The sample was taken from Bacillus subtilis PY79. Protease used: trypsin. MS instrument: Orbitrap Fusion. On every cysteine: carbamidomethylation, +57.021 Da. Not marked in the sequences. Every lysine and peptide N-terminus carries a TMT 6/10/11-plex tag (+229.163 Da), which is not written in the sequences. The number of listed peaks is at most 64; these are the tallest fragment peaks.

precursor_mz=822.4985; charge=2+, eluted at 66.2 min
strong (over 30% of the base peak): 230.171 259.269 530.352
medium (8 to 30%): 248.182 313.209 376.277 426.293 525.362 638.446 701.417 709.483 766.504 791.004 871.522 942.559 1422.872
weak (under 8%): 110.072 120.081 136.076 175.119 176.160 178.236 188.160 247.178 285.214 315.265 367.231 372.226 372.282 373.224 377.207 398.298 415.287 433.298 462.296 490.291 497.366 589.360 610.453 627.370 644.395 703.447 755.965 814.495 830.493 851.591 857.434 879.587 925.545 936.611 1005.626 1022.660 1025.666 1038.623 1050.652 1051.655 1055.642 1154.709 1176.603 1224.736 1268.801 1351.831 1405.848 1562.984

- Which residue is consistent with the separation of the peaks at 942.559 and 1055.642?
  A residue mass of 113.084, that of leucine or isoleucine (L/I), matches the observed gap of 113.083.

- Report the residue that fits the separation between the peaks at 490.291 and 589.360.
  A residue mass of 99.068, that of valine (V), matches the observed gap of 99.069.

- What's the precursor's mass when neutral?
  Result 1642.982 Da; calc: (m/z − 1.00728) × 2.

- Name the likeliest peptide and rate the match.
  {"M[+15.9949]LVIAGLGNPGK": "confident"}

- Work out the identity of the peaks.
  - y1, 376.277
- y2, 433.298
- y3, 530.352
- y4, 644.395
- y5, 701.417
- y6, 814.495
- y7, 871.522
- y8, 942.559
- y9, 1055.642
- y10, 1154.709
- b1, 377.207
- b2, 490.291
- b3, 589.360
- y2-H2O, 415.287
- y4-NH3, 627.370
- y9-NH3, 1038.623
- b2-CH4SO, 426.293
- b3-CH4SO, 525.362
- b4-CH4SO, 638.446
- b5-CH4SO, 709.483
- b6-CH4SO, 766.504
- b7-CH4SO, 879.587
- b8-CH4SO, 936.611
- b9-CH4SO, 1050.652
- a2, 462.296
- tag ion, 230.171

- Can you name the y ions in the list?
  y1, y2, y3, y4, y5, y6, y7, y8, y9 and y10.

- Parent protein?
  Peptidyl-tRNA hydrolase (pth, P37470), residues 1 to 12.